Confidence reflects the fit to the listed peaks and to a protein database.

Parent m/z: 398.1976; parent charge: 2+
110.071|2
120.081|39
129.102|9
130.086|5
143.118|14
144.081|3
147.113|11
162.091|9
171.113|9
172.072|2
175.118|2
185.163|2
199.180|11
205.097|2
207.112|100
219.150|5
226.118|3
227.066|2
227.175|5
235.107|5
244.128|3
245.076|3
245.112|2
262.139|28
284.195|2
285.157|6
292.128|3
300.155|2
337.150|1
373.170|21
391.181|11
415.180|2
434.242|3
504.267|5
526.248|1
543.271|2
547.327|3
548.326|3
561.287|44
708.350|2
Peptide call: SFGIEDK
Estimated probability: 0.99
Error: -0.5 ppm | Measured neutral mass: 794.381 Da | Order not fixed by the main ion series: none
Identified fragments:
110.071|2 "?"
120.081|39 "Imm-F"
129.102|9 "y1-18"
130.086|5 "y1-17"
143.118|14 "int(GI-28)"
144.081|3 "?"
147.113|11 "y1"
162.091|9 "?"
171.113|9 "int(GI)"
172.072|2 "?"
175.118|2 "?"
185.163|2 "?"
199.180|11 "?"
205.097|2 "int(FG)"
207.112|100 "a2"
219.150|5 "?"
226.118|3 "?"
227.066|2 "int(ED-18)"
227.175|5 "?"
235.107|5 "b2"
244.128|3 "y2-18"
245.076|3 "int(ED)"
245.112|2 "y2-17"
262.139|28 "y2"
284.195|2 "?"
285.157|6 "?"
292.128|3 "b3"
300.155|2 "int(GIE)"
337.150|1 "?"
373.170|21 "y3-18"
391.181|11 "y3"
415.180|2 "int(GIED)"
434.242|3 "?"
504.267|5 "y4"
526.248|1 "?"
543.271|2 "y5-18"
547.327|3 "?"
548.326|3 "?"
561.287|44 "y5"
708.350|2 "y6"

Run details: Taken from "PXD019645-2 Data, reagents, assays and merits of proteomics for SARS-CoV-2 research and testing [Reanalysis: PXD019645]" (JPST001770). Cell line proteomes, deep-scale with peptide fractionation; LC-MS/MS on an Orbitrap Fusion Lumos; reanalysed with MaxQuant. Proteins were subjected to digestion with trypsin. The mass spectrometer used for acquisition was Orbitrap Fusion Lumos.